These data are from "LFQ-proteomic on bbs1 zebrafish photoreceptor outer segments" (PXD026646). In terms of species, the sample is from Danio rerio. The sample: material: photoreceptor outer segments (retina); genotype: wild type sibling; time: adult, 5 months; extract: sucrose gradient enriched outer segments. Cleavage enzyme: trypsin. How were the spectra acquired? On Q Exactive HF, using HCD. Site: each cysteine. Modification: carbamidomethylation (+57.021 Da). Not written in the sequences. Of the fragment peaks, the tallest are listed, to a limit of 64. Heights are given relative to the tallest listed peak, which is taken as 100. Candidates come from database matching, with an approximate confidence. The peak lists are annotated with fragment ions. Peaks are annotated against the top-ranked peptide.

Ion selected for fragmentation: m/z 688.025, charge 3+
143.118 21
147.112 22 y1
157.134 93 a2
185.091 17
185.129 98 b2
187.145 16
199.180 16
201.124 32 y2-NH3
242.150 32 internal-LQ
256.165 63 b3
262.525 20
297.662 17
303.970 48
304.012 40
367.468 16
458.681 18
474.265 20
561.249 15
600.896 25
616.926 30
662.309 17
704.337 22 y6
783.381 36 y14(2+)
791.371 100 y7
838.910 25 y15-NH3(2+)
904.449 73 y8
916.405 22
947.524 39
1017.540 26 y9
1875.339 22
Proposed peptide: IAALQSFADQLISADHYAK [probable]
Modifications: none
Formula: C93H144N24O29
Monoisotopic mass: 2061.0531 Da
Intensity explained: 60%
Backbone bonds with an ion: 8 of 18
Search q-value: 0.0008
Protein match: Spectrin alpha chain, non-erythrocytic 1 (sptan1, A0A8M9PQF2)
Location: 1504-1522
Taxon: Danio rerio
Observed mass: 2061.053 Da